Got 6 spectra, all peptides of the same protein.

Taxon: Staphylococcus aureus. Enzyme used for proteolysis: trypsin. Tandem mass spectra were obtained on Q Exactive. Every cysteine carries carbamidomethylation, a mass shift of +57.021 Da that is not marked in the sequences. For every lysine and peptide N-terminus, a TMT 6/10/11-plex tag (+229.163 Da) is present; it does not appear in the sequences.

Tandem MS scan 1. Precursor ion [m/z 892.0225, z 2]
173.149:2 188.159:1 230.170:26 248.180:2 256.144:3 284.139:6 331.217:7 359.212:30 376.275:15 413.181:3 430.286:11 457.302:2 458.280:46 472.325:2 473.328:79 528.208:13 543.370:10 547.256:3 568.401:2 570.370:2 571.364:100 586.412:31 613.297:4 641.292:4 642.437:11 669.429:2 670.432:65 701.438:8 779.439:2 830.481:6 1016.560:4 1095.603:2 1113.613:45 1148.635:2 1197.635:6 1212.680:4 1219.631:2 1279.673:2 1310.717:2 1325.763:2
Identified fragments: 376.275 y1 +K, 473.328 y2 +P, 586.412 y3 +L, 701.438 y4 +D, 830.481 y5 +E, 1016.560 y6 +W, 1113.613 y7 +P, 1212.680 y8 +V, 1325.763 y9 +L, 359.212 b1 +E, 458.280 b2 +V, 571.364 b3 +L, 670.432 b4 +V, 1197.635 b8, 1310.717 b9 +L, 568.401 y3-H2O, 1095.603 y7-H2O, 331.217 a1, 430.286 a2, 543.370 a3, 642.437 a4, 256.144 int. PW-CO, 284.139 int. PW, 413.181 int. PWE, 528.208 int. PWED, 641.292 int. PWEDL, 230.170 whole tag
Peptide: EVLVPWEDLPK
Confidence: 99%

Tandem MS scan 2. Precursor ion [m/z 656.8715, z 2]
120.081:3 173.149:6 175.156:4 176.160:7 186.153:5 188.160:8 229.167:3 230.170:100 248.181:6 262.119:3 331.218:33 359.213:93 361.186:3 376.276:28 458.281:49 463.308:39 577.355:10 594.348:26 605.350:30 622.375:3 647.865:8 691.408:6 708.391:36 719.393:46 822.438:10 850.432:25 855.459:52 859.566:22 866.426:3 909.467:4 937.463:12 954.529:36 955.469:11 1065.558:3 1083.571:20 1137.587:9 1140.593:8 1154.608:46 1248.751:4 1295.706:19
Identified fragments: 376.276 y1 +K, 463.308 y2 +S, 594.348 y3 +M, 708.391 y4 +N, 855.459 y5 +F, 954.529 y6 +V, 359.213 b1 +E, 458.281 b2 +V, 605.350 b3 +F, 719.393 b4 +N, 850.432 b5 +M, 937.463 b6 +S, 331.218 a1, 577.355 a3, 822.438 a5, 909.467 a6, 647.865 precursor-H2O++, 262.119 int. FN, 361.186 int. VFN, 120.081 imm(F), 230.170 whole tag
Peptide: EVFNMSK
Confidence: 99%

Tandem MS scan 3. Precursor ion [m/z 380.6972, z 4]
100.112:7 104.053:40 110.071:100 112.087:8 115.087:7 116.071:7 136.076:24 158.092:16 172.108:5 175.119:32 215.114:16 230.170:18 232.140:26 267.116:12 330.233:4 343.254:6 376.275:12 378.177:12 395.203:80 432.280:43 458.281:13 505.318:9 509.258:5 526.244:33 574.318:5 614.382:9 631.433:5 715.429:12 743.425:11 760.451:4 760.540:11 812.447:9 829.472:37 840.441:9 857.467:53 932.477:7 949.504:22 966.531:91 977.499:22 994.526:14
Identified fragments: 175.119 y1 +R, 232.140 y2 +G, 395.203 y3 +Y, 526.244 y4 +M, 343.254 b1 +I, 458.281 b2 +D, 614.382 b3 +R, 743.425 b4 +E, 857.467 b5 +N, 994.526 b6 +H, 158.092 y1-NH3, 215.114 y2-NH3, 378.177 y3-NH3, 840.441 b5-NH3, 977.499 b6-NH3, 715.429 a4, 829.472 a5, 966.531 a6, 104.053 imm(M), 110.071 imm(H), 112.087 imm(R-NH3), 136.076 imm(Y), 230.170 whole tag
Peptide: IDRENHMYGR
Confidence: 99%

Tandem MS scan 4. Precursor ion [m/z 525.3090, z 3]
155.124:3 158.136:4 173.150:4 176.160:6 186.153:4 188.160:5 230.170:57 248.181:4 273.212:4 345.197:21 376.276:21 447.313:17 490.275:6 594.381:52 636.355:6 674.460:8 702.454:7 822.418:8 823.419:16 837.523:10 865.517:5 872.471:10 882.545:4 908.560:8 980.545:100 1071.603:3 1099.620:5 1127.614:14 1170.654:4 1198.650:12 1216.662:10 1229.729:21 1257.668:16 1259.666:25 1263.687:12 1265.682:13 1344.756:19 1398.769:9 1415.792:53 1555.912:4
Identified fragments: 376.276 y1 +K, 447.313 y2 +A, 594.381 y3 +F, 872.471 y5 +YD, 1229.729 y6 +K, 345.197 b1 +D, 702.454 b2 +K, 865.517 b3 +Y, 980.545 b4 +D, 1127.614 b5 +F, 1198.650 b6 +A, 674.460 a2, 837.523 a3, 1099.620 a5, 1170.654 a6, 636.355 int. KYD, 230.170 whole tag
Peptide: DKYDFAK
Confidence: 99%

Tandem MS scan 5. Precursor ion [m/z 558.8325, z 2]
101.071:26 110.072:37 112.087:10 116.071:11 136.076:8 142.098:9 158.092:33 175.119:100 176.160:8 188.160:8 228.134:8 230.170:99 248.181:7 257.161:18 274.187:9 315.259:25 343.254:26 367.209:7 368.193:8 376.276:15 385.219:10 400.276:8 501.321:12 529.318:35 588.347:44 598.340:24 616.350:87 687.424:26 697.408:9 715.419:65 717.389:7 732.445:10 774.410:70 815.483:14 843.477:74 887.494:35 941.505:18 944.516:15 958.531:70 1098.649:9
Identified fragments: 175.119 y1 +R, 274.187 y2 +V, 588.347 y5 +SVQ, 717.389 y6 +E, 774.410 y7 +G, 343.254 b1 +L, 400.276 b2 +G, 529.318 b3 +E, 616.350 b4 +S, 715.419 b5 +V, 843.477 b6 +Q, 158.092 y1-NH3, 257.161 y2-NH3, 385.219 y3-NH3, 598.340 b4-H2O, 697.408 b5-H2O, 315.259 a1, 687.424 a5, 815.483 a6, 228.134 int. VQ, 101.071 imm(Q), 112.087 imm(R-NH3), 230.170 whole tag
Peptide: LGESVQVR
Confidence: 99%

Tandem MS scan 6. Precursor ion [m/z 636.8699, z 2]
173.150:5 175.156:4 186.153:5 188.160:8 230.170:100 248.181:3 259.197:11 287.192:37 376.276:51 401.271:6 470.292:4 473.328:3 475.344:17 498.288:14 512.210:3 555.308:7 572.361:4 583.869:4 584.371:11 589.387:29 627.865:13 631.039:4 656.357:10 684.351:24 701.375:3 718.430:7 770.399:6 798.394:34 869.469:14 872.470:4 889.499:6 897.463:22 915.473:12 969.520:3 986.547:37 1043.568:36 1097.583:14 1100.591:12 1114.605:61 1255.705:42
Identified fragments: 376.276 y1 +K, 475.344 y2 +V, 589.387 y3 +N, 718.430 y4 +E, 889.499 y6 +NG, 986.547 y7 +P, 287.192 b1 +G, 498.288 b3 +PN, 555.308 b4 +G, 684.351 b5 +E, 798.394 b6 +N, 897.463 b7 +V, 572.361 y3-NH3, 872.470 y6-NH3, 969.520 y7-NH3, 259.197 a1, 470.292 a3, 656.357 a5, 770.399 a6, 869.469 a7, 627.865 precursor-H2O++, 512.210 int. PNGEN, 230.170 whole tag
Peptide: GPNGENVK
Confidence: 99%

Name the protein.
Conserved virulence factor B (cvfB, Q99U93).

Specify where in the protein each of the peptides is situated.
GPNGENVK (28-35), DKYDFAK (77-83), EVLVPWEDLPK (101-111), IDRENHMYGR (129-138), LGESVQVR (197-204), EVFNMSK (257-263).

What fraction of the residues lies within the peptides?
The covered part amounts to 51 of 300 residues (17%).